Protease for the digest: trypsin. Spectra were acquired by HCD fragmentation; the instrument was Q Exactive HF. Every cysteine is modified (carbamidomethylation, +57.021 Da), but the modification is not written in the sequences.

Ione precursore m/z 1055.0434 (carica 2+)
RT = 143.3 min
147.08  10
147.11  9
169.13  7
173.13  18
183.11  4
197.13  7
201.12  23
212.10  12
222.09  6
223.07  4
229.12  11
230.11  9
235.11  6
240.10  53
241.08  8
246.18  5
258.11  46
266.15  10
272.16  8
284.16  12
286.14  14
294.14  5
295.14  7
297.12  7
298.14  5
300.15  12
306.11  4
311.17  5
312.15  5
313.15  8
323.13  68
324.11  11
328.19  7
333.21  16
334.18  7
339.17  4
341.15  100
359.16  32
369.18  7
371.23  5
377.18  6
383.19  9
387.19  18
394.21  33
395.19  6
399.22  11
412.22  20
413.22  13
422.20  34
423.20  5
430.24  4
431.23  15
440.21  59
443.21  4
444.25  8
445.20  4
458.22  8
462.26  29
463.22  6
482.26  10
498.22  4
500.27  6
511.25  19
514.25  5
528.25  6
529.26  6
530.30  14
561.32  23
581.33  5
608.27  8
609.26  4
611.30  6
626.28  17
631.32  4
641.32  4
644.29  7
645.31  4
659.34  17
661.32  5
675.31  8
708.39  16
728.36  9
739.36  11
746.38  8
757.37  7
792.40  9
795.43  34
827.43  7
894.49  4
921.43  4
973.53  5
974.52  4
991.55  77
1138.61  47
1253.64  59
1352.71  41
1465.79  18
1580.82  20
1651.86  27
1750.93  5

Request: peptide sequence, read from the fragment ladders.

Precursor: m/z 1055.0434; charge: 2+; neutral mass: 2108.072 Da.

In the y series, reading runs from the C-terminus and begins at water plus a proton (19.018):
y1 147.11: +128.09 = K
y2 246.18: +99.07 = V
y3 333.21: +87.03 = S
y4 462.26: +129.05 = E
y5 561.32: +99.06 = V
y6 708.39: +147.07 = F
y7 795.43: +87.04 = S
y8 894.49: +99.06 = V
y9 991.55: +97.06 = P
y10 1138.61: +147.06 = F
y11 1253.64: +115.03 = D
y12 1352.71: +99.07 = V
y13 1465.79: +113.08 = L/I
y14 1580.82: +115.03 = D
y15 1651.86: +71.04 = A
y16 1750.93: +99.07 = V
What is left from the last y ion to MH+: 358.15 = a gap of unknown composition

b series from the N-terminal end, starting value H+ (1.007):
b2 258.11: +257.10 = possibly A + W, or C(+57.02) + P, or E + Q (order not shown)
b3 359.16: +101.05 = T
b4 458.22: +99.06 = V
b5 529.26: +71.04 = A
b6 644.29: +115.03 = D
b7 757.37: +113.08 = L/I

Combined: <gap 257.10>TVADLVDFPVSFVESVK. These steps give only the mass of each gap. I and L are not distinguished.

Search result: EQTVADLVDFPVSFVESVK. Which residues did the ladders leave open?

Gap 257.10 -> EQ (257.101)
Total: 2108.068 Da calculated, 2108.072 Da from the precursor.

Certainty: 0.99
Marked peaks:
147.11: y1
169.13: PV-CO internal
173.13: TV-CO internal
183.11: TV-H2O internal
197.13: PV internal
201.12: TV internal
229.12: DL internal
230.11: a2
235.11: SF internal
240.10: b2-H2O
241.08: b2-NH3
246.18: y2
258.11: b2
266.15: PVS-H2O internal
272.16: TVA internal
284.16: PVS internal
286.14: VAD internal
300.15: ADL internal
328.19: DLV internal
333.21: y3
334.18: VSF internal
341.15: b3-H2O
359.16: b3
387.19: TVAD internal
399.22: VADL internal
431.23: FPVS internal
440.21: b4-H2O
443.21: DLVD internal
444.25: y4-H2O
458.22: b4
462.26: y4
463.22: SFVE internal
511.25: b5-H2O
529.26: b5
530.30: PVSFV internal
561.32: y5
626.28: b6-H2O
644.29: b6
659.34: PVSFVE internal
708.39: y6
739.36: b7-H2O
757.37: b7
795.43: y7
894.49: y8
973.53: y9-H2O
974.52: y9-NH3
991.55: y9
1138.61: y10
1253.64: y11
1352.71: y12
1465.79: y13
1580.82: y14
1651.86: y15
1750.93: y16